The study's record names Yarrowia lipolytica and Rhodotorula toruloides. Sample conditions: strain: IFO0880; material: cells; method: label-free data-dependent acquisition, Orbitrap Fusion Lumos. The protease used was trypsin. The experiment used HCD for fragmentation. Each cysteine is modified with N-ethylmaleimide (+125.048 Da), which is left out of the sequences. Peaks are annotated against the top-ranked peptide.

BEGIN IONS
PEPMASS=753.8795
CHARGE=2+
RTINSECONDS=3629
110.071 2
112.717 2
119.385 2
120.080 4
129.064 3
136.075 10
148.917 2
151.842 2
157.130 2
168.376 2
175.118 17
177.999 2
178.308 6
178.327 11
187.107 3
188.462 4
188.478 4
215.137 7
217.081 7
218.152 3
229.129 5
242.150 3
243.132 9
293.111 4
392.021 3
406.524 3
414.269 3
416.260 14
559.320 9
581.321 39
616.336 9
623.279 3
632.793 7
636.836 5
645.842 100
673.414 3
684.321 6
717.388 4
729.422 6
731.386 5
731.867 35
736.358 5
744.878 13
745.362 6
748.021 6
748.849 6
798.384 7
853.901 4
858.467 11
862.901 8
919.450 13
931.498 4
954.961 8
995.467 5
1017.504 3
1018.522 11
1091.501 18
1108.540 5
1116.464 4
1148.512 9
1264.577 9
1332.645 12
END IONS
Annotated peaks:
175.12	y1
416.26	y4
616.34	y6
729.42	y7
858.47	y8
581.32	y10++
645.84	y11++
217.08	b2
1091.50	b9
1148.51	b10
1332.65	b12
229.13	y2-NH3
636.84	y11-H2O++
744.88	parent-H2O++
745.36	parent-NH3++
215.14	int. EL-CO
242.15	int. GIA
243.13	int. EL
120.08	immonium F
Rank 1: TDEFRELAEGIAR - very high, 99%
Mods: none; Molecular formula: C64H103N19O23; Calculated monoisotopic mass: 1505.7474 Da; Precursor mass error: -2.0 ppm; Observed mass: 1505.744 Da; Stretches of unproven order: T1-D2, F4-R5, A8-E9, I11-A12